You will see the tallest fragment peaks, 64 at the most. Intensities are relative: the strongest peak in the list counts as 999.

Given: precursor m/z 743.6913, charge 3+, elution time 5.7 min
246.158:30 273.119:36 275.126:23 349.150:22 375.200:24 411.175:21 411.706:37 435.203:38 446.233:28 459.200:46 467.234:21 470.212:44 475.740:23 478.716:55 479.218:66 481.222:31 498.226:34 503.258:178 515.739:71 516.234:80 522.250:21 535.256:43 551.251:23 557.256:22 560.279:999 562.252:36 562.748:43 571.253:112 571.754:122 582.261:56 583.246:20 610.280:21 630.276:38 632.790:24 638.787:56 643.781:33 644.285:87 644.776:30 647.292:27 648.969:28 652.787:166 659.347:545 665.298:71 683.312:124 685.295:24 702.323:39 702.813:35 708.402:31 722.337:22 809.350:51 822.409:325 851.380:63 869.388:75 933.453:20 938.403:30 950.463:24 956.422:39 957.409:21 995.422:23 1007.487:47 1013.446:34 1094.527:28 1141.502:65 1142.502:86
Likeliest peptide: none found

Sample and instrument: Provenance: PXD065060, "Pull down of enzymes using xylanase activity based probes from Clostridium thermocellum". Sample from Acetivibrio thermocellus DSM 2360. Experimental condition: strain: DSM 2360; material: secretome; medium: MTC medium with cellobiose. The peptides come from proteins digested with trypsin. What were the spectra measured on? timsTOF HT.